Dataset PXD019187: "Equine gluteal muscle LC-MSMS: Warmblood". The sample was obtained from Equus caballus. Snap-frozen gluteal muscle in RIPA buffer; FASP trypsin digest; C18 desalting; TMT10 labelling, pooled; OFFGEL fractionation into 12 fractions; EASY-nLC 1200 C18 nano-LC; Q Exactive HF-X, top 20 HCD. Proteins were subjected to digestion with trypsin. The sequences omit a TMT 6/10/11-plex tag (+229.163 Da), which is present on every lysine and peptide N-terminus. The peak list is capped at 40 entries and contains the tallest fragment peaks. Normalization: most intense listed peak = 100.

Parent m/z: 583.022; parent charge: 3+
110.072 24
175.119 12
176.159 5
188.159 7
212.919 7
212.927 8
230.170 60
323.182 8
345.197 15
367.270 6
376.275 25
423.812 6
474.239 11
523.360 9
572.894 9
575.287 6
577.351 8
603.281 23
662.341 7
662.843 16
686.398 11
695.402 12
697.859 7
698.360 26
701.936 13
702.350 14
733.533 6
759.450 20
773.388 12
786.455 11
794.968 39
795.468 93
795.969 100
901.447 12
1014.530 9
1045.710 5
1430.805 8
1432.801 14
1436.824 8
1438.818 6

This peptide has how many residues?
Residues: 9.

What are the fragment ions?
{"tag ion": 230.17, "y1": 376.28, "b3": 603.28, "b1": 345.20, "b4": 702.35, "y8++": 701.94, "b5": 773.39, "b6": 901.45, "b2": 474.24, "b8++": 686.40, "b7": 1014.53, "y6++": 572.89, "y5++": 523.36, "precursor-NH3+++": 577.35, "y2++": 367.27, "a3": 575.29, "y2": 733.53, "y3++": 423.81, "y5": 1045.71}

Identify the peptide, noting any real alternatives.
#1 DEEVAQLKK: secure

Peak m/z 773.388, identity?
The ion observed at m/z 773.388 is b5. It represents the first 5 residues (DEEVA), charge 1+.

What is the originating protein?
L-lactate dehydrogenase (LDHB, A0A3Q2LJK9), residues 367 to 375.